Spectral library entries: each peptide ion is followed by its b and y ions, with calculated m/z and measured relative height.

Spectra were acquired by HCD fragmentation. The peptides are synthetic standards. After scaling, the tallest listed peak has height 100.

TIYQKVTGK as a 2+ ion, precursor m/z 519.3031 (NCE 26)
147.113 11 y1
204.134 6 y2
215.139 35 b2
305.182 8 y3
378.202 3 b3
404.250 3 y4
412.237 51 y7^2
468.779 9 y8^2
532.345 10 y5
660.404 10 y6
733.424 6 b6
823.467 100 y7
834.472 3 b7

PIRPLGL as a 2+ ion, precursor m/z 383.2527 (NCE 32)
132.102 21 y1
189.123 13 y2
211.144 11 b2
232.653 7 b4^2
289.195 5 b5^2
302.207 1 y3
317.705 5 b6^2
367.245 19 b3
399.260 11 y4
464.298 4 b4
555.361 73 y5
577.382 11 b5
634.404 27 b6
668.445 100 y6

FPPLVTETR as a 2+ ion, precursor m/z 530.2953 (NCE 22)
245.128 37 b2
276.167 3 y2
408.235 23 y7^2
455.265 2 b4
456.761 60 y8^2
506.257 4 y4
554.334 3 b5
605.325 5 y5
718.409 3 y6
784.424 2 b7
815.462 100 y7

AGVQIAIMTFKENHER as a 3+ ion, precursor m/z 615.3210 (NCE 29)
129.066 5 b2
175.119 16 y1
228.134 32 b3
356.193 11 b4
469.277 5 b5
530.762 16 y8^2
555.263 5 y4
596.282 37 y9^2
652.824 26 y10^2
684.306 5 y5
688.343 100 y11^2
702.371 5 b13^2
744.885 89 y12^2
808.914 53 y13^2
812.401 16 y6
858.448 11 y14^2
886.959 5 y15^2
959.469 11 y7
1060.517 11 y8
1191.557 11 y9

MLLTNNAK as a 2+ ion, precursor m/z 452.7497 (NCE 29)
147.113 2 y1
245.132 31 b2
330.687 2 y6^2
332.193 4 y3
358.216 2 b3
446.236 10 y4
547.283 38 y5
660.367 100 y6
773.452 30 y7

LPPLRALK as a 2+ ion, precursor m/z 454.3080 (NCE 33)
147.113 5 y1
211.144 8 b2
324.713 1 b6^2
349.240 16 y6^2
397.766 70 y7^2
487.335 1 y4
600.419 4 y5
648.419 3 b6
697.472 100 y6
794.525 12 y7

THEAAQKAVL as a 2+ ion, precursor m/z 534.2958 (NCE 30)
132.102 5 y1
231.170 16 y2
239.114 100 b2
302.207 1 y3
368.156 40 b3
383.696 12 b7^2
419.214 91 b8^2
430.302 11 y4
439.194 14 b4
468.749 76 b9^2
483.772 26 y9^2
510.231 20 b5
558.361 4 y5
629.398 8 y6
638.289 41 b6
700.435 15 y7
766.384 19 b7
829.478 41 y8
837.421 20 b8
936.490 5 b9

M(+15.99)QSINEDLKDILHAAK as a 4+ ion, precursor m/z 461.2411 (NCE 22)
276.101 25 b2
326.711 12 y6^2
336.878 62 y9^3
375.221 12 y10^3
426.246 12 y4
456.249 38 y12^3
493.944 25 y13^3
522.954 100 y14^3
562.327 12 y10^2
595.772 12 b10^2
683.870 50 y12^2

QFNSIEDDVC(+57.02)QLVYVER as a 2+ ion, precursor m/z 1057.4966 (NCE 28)
175.119 11 y1
276.134 19 b2
304.162 38 y2
390.177 10 b3
403.230 36 y3
477.209 11 b4
566.293 100 y4
590.293 8 b5
665.362 34 y5
719.336 4 b6
778.446 18 y6
834.363 3 b7
906.504 13 y7
919.933 1 y15^2
949.390 5 b8
1066.535 40 y8
1165.603 15 y9
1208.489 1 b10
1280.630 14 y10
1395.657 23 y11
1449.631 3 b12
1524.700 34 y12
1548.700 3 b13
1637.784 4 y13
1724.816 3 y14
1838.859 2 y15

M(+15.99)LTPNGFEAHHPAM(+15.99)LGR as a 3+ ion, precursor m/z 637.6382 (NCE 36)
175.119 7 y1
232.140 6 y2
261.127 100 b2
330.679 5 y6^2
345.224 5 y3
362.174 24 b3
399.208 6 y7^2
467.737 3 y8^2
492.260 3 y4
503.256 3 y9^2
563.297 4 y5
567.777 2 y10^2
641.311 3 y11^2
660.350 76 y6
669.822 12 y12^2
726.844 10 y13^2
775.370 29 y14^2
797.409 26 y7
825.894 9 y15^2
882.436 2 y16^2
934.468 12 y8
1005.505 7 y9
1134.547 5 y10
1338.637 2 y12